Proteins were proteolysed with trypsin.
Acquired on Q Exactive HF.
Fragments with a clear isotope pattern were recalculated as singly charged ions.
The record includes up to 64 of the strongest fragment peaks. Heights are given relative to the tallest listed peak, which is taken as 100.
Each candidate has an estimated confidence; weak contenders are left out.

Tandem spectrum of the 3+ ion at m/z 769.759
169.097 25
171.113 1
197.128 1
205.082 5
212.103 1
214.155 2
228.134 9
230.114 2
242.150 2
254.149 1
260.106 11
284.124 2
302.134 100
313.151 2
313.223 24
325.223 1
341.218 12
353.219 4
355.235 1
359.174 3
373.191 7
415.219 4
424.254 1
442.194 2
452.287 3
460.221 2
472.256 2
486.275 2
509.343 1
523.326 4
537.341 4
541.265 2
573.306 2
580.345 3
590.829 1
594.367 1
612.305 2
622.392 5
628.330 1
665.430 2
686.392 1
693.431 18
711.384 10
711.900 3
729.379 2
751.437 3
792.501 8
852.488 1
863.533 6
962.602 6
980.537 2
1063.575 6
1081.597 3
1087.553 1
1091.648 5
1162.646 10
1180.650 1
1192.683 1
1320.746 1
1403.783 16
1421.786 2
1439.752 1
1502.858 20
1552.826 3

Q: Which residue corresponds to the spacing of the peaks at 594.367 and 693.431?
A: Taking the difference yields 99.064, in agreement with valine (V), residue mass 99.068.

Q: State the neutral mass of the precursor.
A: 2306.255 Da, found by subtracting 1.00728 from the m/z and multiplying the difference by 3.

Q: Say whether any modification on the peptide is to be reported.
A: No reportable modification.

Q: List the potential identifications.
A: LGGIPVGVVAVETQTVMQIIPAD (0.99)

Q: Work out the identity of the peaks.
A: [(205.082, "y2"), (302.134, "y3"), (415.219, "y4"), (171.113, "b2"), (228.134, "b3"), (341.218, "b4"), (537.341, "b6"), (594.367, "b7"), (693.431, "b8"), (792.501, "b9"), (863.533, "b10"), (962.602, "b11"), (1091.648, "b12"), (1192.683, "b13"), (1320.746, "b14"), (1421.786, "b15"), (284.124, "y3-H2O"), (1403.783, "b15-H2O"), (1502.858, "b16-H2O"), (313.223, "a4"), (509.343, "a6"), (665.430, "a8"), (169.097, "int PA"), (197.128, "int PV"), (212.103, "int TQ-H2O"), (214.155, "int QI-CO"), (230.114, "int TQ"), (242.150, "int QI"), (254.149, "int PVG"), (260.106, "int MQ"), (353.219, "int PVGV"), (355.235, "int QII"), (359.174, "int VMQ"), (373.191, "int MQI"), (452.287, "int QIIP"), (460.221, "int QTVM"), (472.256, "int VMQI"), (486.275, "int MQII"), (523.326, "int PVGVVA")]